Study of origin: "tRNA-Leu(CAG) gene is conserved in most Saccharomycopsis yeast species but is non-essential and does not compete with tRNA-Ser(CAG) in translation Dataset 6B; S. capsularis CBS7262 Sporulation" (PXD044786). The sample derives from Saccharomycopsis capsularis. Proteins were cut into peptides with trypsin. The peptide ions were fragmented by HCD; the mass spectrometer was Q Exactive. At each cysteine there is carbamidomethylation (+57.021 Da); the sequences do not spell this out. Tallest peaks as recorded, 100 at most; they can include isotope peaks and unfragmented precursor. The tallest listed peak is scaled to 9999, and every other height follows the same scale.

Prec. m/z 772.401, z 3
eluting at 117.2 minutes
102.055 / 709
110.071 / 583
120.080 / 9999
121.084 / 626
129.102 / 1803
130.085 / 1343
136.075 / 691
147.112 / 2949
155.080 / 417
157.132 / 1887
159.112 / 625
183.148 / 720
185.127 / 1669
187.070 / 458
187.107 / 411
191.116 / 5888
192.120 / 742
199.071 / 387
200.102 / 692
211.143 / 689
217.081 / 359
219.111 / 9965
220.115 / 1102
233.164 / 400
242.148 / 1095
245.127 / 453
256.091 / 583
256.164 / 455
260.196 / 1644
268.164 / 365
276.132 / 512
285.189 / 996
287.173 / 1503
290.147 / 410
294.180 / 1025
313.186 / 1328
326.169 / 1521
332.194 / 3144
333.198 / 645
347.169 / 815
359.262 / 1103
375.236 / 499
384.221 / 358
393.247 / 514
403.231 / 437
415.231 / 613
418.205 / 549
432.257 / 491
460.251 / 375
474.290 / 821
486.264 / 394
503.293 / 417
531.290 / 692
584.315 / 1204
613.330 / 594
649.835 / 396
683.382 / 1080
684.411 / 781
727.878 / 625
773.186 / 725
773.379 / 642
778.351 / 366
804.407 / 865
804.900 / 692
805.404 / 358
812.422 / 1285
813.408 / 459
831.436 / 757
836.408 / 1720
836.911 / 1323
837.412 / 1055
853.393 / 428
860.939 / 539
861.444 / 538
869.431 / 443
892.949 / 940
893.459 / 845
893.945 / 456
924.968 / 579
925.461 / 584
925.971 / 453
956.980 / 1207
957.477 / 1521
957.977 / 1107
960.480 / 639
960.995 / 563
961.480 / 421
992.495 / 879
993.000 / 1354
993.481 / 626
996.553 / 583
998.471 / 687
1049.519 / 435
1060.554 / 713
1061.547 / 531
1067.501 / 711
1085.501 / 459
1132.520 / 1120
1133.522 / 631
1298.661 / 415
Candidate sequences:
#1 FALAGAIGCGVTHGSMTPIDVIK, almost certain, 99%
Modified residues: only the fixed ones; Formula: C102H167N27O30S2; Backbone bonds with an ion: 13 of 22; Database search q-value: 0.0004; Observed mass: 2314.181 Da; Order not shown by the fragments: F1-A2, G8-C9, G10-V11, T12-H13, G14-I19
Fragment ions:
110.071	imm H
120.080	imm F
121.084	imm F M+1
129.102	y1-H2O
130.085	y1-NH3
147.112	y1
157.132	internal-AL-CO
183.148	internal-PI-CO
185.127	internal-AL
191.116	a2
192.120	a2 M+1
200.102	internal-AGA
211.143	internal-PI
219.111	b2
220.115	b2 M+1
242.148	internal-LAG
256.164	internal-ALA
260.196	y2
285.189	y5-H2O++
313.186	internal-ALAG
326.169	internal-PID
332.194	b3
333.198	b3 M+1
359.262	y3
375.236	a4
403.231	b4
432.257	a5
460.251	b5
474.290	y4
503.293	a6
531.290	b6
649.835	y12++
683.382	b8-H2O
727.878	y14++
836.408	y16++
836.911	y16++ M+1
837.412	y16++ M+2
892.949	y17++
956.980	y19++
957.477	y19++ M+1
957.977	y19++ M+2
992.495	y20++
993.000	y20++ M+1
1060.554	y10
1298.661	y12